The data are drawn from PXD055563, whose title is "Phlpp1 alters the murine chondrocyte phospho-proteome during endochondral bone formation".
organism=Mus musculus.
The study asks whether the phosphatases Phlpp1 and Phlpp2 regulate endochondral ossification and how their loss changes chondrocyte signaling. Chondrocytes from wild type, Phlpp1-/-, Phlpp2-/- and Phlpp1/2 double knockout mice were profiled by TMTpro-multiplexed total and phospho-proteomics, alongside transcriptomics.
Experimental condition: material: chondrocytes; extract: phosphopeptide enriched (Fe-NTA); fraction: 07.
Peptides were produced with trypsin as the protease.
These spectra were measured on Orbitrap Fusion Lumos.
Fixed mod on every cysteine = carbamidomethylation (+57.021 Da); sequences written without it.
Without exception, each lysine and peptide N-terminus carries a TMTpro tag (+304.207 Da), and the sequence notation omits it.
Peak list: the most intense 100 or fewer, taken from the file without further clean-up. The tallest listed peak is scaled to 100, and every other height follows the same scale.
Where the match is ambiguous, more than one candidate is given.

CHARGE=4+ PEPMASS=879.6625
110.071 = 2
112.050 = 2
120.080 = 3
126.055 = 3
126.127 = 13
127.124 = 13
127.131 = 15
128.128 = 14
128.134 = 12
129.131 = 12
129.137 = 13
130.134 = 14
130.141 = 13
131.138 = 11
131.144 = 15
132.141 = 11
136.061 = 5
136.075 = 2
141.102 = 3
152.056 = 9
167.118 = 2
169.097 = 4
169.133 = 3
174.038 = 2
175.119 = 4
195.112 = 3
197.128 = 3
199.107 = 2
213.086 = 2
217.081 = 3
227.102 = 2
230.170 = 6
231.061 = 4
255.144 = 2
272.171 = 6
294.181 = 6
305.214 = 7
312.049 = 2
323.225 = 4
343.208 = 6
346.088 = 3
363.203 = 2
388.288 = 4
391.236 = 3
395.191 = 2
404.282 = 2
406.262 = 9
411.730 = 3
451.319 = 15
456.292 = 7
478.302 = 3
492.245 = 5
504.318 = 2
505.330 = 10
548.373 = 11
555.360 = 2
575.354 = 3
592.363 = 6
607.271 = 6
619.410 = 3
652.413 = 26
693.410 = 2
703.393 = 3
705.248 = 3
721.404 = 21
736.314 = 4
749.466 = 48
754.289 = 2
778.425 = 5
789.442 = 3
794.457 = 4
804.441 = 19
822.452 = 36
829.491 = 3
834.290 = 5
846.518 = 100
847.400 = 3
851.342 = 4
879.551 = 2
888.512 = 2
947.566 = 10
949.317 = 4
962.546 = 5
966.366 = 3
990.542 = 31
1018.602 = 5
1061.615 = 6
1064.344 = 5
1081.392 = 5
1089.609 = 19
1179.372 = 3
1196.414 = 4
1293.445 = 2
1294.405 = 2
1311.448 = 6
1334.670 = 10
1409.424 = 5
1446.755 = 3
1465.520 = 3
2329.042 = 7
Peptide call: TVSETPAVPPVS(+79.97)EDEDDDDDATPPPVIAPR (0.99)
Elemental formula: C141[13C]7H233N34[15N]2O60P | Mass error: +0.2 ppm | Precursor neutral mass: 3514.621 Da | Residues the ladder does not order: P6-A7, P9-D20
Assigned peaks: y1 +R = 175.119; y2 +P = 272.171; y3 +A = 343.208; y4 +I = 456.292; y5 +V = 555.360; y6 +P = 652.413; y7 +P = 749.466; y8 +P = 846.518; y9 +T = 947.566; y10 +A = 1018.602; b1 +T = 406.262; b2 +V = 505.330; b3 +S = 592.363; b4 +E = 721.404; b5 +T = 822.452; b7 +PA = 990.542; b8 +V = 1089.609; y2-NH3 = 255.144; y8-NH3 = 829.491; y22-H3PO4 = 2329.042; b4-H2O = 703.393; b5-H2O = 804.441; a4 = 693.410; a5 = 794.457; a7 = 962.546; a8 = 1061.615; internal-PA-CO = 141.102; internal-PP-CO = 167.118; internal-PA = 169.097; internal-VP-CO = 169.133; internal-PP = 195.112; internal-VP = 197.128; internal-TP = 199.107; internal-SE = 217.081; internal-DD = 231.061; internal-VPP = 294.181; internal-DDD = 346.088; internal-PPPV = 391.236; internal-PPVIA = 478.302; internal-PPPVI = 504.318; internal-PPPVIA = 575.354; internal-PPVS(+79.97)ED = 705.248; whole tag = 305.214; reporter ion = 126.127; reporter ion = 127.124; reporter ion = 127.131; reporter ion = 128.128; reporter ion = 128.134; reporter ion = 129.131; reporter ion = 129.137; reporter ion = 130.134; reporter ion = 130.141; reporter ion = 131.138; reporter ion = 131.144; reporter ion = 132.141